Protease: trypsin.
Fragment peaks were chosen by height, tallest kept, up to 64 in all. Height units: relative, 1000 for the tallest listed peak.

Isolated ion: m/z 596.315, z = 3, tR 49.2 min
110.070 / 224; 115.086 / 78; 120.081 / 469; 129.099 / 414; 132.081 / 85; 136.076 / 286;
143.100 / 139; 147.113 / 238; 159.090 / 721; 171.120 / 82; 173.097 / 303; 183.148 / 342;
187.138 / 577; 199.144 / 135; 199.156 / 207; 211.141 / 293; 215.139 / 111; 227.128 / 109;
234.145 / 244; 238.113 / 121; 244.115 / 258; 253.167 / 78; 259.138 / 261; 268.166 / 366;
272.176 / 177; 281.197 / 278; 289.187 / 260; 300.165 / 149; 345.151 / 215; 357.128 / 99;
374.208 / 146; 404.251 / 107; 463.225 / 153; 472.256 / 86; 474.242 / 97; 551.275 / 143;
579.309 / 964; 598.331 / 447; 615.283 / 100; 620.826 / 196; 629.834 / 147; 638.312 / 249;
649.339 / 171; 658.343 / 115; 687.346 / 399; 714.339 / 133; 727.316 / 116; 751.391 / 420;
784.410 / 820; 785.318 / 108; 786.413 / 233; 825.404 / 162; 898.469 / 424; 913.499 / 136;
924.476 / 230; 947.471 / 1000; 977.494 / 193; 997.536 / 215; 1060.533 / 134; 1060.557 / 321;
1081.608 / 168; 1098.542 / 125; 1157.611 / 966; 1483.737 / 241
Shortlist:
1. ATIWGTPLYWGHAVSK (99%)
Modifications: none
Calculated mass: 1785.9202 Da
Explained intensity: 47%
Backbone bonds with an ion: 10 of 15
Precursor neutral mass: 1785.923 Da
Termini: one end was not made by the enzyme
Order not shown by the fragments: A1-W4, G11-H12, A13-V14
Annotation: y1 +K (147.113); y2 +S (234.145); y4 +AV (404.251); y6 +GH (598.331); y7 +W (784.410); y8 +Y (947.471); y8^2+ (474.242); y9 +L (1060.557); y10 +P (1157.611); y10^2+ (579.309); y11^2+ +T (629.834); y12^2+ +G (658.343); b4 (472.256); y11-H2O^2+ (620.826); y12-H2O^2+ (649.339); y13-H2O (1483.737); b3-H2O (268.166); TI internal (215.139); PLY internal (374.208); immonium H (110.070); immonium Y (136.076); immonium W (159.090)